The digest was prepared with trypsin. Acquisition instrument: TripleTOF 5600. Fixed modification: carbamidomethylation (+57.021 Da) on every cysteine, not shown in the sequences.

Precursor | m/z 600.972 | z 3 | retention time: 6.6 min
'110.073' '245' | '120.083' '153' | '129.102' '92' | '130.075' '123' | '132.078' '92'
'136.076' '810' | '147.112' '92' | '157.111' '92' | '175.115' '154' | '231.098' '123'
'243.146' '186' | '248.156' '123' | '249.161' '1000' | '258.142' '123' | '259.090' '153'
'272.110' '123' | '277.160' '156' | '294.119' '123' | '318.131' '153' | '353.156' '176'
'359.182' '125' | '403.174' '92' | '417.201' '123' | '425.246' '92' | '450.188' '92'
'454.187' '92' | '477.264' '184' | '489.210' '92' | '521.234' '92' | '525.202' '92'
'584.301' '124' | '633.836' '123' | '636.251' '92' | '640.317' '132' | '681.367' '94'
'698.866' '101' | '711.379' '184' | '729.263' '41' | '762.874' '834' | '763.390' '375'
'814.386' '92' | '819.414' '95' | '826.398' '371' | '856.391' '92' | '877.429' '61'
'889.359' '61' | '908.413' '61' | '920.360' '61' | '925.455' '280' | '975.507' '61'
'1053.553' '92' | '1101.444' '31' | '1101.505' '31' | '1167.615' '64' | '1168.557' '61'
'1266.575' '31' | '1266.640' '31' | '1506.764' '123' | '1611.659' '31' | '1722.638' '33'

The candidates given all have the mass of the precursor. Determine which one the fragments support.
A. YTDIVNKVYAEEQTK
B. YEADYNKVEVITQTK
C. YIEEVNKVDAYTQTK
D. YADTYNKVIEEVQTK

Option C: YIEEVNKVDAYTQTK. Number of matched b and y ions: 6 for A, 4 for B, 14 for C and 4 for D.

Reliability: 0.99
Fragment annotation: 129.102 y1-H2O | 136.076 imm. Y | 147.112 y1 | 231.098 int EE-CO | 243.146 int NK | 248.156 y2 | 249.161 a2 | 259.090 int EE | 277.160 b2 | 477.264 y4 | 584.301 y10 2+ | 633.836 y11 2+ | 711.379 y6 | 762.874 y13 2+ | 819.414 y14 2+ | 826.398 y7 | 925.455 y8 | 975.507 b8 | 1053.553 y9 | 1167.615 y10 | 1506.764 y13-H2O